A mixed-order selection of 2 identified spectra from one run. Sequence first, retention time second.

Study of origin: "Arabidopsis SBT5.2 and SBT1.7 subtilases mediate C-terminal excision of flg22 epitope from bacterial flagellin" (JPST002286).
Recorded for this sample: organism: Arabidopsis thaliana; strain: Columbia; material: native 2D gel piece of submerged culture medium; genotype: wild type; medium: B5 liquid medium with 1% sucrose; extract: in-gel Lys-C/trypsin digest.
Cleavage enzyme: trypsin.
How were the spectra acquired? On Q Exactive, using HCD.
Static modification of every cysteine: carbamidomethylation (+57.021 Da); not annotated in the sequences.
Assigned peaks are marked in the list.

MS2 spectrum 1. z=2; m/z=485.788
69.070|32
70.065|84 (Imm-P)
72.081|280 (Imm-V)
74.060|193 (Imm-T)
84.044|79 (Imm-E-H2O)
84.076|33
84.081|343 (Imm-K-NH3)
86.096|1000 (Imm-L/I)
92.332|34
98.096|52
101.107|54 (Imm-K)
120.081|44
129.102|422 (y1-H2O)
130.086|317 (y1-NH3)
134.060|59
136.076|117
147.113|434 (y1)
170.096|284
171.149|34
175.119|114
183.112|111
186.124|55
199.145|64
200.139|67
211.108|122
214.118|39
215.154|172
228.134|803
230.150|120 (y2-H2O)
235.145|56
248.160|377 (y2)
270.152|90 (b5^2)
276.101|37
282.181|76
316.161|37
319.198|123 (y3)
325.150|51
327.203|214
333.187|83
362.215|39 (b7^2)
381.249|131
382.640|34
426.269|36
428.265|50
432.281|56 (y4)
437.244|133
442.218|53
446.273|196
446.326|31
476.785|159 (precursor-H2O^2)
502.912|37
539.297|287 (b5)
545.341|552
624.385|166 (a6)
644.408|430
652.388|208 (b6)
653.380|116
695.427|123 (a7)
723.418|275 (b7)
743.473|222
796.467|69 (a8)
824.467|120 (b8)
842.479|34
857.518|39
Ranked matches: {"GRVPELATK": "very likely"}
Likely also present: LNVVVISAR [z=2] - y1 175.12, b2 228.13, b3 327.20, y3 333.19, y4 446.27, y5 545.34, y6 644.41
Elution time: 20.4 minutes

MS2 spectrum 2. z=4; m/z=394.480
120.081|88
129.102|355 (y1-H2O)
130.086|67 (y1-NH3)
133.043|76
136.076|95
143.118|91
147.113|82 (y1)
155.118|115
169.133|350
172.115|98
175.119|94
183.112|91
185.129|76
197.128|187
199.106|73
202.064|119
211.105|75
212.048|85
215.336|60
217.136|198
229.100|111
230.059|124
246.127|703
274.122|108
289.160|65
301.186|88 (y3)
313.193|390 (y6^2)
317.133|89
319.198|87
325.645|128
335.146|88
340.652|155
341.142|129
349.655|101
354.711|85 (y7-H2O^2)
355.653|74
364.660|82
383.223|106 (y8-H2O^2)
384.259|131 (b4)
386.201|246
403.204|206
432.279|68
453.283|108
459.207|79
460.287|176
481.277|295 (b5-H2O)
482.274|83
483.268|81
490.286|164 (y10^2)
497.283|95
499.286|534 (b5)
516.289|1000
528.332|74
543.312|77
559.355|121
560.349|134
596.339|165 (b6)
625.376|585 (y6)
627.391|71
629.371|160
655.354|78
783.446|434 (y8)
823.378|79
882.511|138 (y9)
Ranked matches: {"KLAADPPVGTPARPGK": "near certain"}
Elution time: 12.1 minutes